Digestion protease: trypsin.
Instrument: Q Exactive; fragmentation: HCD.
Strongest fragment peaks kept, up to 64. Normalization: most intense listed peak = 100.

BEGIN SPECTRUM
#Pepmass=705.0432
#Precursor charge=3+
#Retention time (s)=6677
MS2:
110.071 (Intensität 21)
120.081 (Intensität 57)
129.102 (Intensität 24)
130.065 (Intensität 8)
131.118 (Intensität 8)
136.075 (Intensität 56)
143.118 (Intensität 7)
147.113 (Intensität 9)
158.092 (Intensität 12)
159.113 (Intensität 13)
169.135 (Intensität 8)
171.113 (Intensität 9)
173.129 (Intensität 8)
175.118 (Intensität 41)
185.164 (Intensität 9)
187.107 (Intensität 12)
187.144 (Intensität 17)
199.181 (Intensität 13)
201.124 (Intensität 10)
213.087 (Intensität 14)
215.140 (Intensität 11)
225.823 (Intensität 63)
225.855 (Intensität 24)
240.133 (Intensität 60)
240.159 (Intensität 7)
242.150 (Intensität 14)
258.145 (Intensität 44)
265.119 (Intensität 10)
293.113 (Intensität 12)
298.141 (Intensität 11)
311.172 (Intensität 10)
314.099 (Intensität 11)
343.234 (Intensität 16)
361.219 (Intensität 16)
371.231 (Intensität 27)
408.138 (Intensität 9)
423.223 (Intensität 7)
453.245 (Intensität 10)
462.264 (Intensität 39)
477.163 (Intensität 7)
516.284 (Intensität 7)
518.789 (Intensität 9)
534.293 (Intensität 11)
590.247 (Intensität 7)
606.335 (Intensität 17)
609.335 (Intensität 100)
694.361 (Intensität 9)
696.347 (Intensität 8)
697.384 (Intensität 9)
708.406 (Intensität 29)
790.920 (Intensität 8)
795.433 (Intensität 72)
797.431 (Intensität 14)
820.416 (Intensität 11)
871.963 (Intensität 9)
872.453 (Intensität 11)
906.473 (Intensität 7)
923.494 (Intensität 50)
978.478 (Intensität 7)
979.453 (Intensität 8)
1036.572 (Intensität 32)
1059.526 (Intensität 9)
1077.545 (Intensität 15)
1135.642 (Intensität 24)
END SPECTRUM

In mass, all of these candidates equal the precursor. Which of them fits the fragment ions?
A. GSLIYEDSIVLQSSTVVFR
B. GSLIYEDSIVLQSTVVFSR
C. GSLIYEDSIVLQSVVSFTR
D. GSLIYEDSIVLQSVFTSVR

Best fit: D
Matched b and y ions per candidate: 13 for A, 13 for B, 14 for C and 16 for D.

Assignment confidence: firm, 99%
Annotation: immonium F 120.081, immonium Y 136.075, y(1)-NH3 158.092, int SV-CO 159.113, int SL-CO 173.129, y(1) 175.118, int SV 187.107, int SL 201.124, b(3)-H2O 240.133, int LQ 242.150, b(3) 258.145, int YE-CO 265.119, int YE 293.113, a(4) 343.234, y(3) 361.219, b(4) 371.231, int YED 408.138, y(8)-H2O++ 453.245, y(4) 462.264, b(5)-H2O 516.284, y(9)++ 518.789, b(5) 534.293, y(5) 609.335, y(6) 708.406, y(7) 795.433, y(15)++ 871.963, y(8)-NH3 906.473, y(8) 923.494, b(9) 978.478, y(9) 1036.572, b(10)-H2O 1059.526, b(10) 1077.545, y(10) 1135.642